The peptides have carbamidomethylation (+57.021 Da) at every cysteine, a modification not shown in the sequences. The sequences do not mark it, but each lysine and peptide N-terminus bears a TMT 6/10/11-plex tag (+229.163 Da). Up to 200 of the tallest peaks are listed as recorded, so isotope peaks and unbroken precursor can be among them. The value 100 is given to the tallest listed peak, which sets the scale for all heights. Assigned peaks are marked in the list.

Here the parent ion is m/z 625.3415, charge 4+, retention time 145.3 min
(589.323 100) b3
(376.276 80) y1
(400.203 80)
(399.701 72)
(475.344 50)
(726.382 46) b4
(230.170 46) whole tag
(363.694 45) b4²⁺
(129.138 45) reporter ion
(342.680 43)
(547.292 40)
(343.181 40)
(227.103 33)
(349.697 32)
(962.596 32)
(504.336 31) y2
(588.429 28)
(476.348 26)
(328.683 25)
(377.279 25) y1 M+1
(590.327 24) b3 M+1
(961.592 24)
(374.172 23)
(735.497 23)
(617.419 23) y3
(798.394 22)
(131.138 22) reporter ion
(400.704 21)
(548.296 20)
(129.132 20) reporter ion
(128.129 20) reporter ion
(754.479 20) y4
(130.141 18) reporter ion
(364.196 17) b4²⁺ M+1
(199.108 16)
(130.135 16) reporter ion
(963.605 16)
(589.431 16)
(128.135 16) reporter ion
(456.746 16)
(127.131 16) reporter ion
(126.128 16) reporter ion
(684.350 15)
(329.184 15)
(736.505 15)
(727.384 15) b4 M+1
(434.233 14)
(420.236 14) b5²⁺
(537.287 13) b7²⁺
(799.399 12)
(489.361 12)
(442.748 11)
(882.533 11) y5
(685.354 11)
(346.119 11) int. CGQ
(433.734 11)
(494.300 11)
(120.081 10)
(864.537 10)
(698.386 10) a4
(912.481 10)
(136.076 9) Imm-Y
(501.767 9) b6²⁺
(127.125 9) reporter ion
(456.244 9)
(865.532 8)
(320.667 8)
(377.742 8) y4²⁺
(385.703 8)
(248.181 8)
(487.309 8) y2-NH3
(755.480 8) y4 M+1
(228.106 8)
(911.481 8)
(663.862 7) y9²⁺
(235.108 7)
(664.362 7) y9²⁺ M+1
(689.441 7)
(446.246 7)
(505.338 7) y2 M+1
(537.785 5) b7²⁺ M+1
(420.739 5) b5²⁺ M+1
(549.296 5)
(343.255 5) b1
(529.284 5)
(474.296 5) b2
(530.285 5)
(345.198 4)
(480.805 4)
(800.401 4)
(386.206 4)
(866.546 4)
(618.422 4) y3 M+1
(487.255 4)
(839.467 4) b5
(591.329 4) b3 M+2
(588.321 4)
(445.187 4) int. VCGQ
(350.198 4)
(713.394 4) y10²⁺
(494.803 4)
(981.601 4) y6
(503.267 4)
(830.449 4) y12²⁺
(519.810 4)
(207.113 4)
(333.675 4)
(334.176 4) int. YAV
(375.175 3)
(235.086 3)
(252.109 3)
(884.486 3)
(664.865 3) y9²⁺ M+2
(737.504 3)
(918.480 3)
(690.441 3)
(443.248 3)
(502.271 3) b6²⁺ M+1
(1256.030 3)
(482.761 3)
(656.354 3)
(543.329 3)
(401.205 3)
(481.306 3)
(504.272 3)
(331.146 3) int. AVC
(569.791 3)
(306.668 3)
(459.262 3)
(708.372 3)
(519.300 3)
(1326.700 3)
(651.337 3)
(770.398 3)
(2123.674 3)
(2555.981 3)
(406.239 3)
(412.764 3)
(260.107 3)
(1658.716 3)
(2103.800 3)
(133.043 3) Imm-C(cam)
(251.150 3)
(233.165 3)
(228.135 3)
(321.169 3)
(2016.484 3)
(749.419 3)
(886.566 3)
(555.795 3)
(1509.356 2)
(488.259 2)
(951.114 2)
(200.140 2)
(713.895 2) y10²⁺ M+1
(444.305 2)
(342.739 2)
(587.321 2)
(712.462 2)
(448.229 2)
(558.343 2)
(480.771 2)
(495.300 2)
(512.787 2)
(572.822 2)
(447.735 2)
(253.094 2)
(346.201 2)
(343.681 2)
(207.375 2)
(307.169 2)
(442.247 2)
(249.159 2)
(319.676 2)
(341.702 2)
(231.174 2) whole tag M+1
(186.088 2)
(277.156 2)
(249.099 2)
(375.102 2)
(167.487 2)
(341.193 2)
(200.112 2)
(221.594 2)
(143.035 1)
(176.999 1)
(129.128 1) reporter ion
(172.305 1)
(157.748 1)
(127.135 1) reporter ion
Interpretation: LMDHIYAVCGQVQHLQK
Confidence in the match: firm
Modified residues: only the fixed ones
Formula: C105[13C]8H182N28[15N]2O29S2
Precursor error: +1.2 ppm
Explained intensity: 42%
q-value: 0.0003
Observed mass: 2497.337 Da
Order not shown by the fragments: C9-Q11
Another precursor seems to contribute: DTTHNLPEFIVK/3 at m/z 624.69, with 446.25 b2, 475.34 y2, 547.29 b3, 588.43 y3, 684.35 b4, 735.50 y4, 798.39 b5, 864.54 y5, 911.48 b6, 961.59 y6

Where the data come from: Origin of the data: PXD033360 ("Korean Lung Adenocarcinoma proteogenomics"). Material from Homo sapiens was analysed. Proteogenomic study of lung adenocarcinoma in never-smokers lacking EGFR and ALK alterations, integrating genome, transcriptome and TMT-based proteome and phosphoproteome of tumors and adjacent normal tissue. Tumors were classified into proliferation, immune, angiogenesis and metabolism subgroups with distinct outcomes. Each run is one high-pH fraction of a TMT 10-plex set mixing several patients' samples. The sample: material: lung tissue; clinical group: never-smoker lung adenocarcinoma without EGFR or ALK alteration; extract: tryptic peptides, high-pH reversed-phase fraction, global proteome; fraction: 18. Digested with trypsin. Mass spectrometer Q Exactive, fragmentation HCD.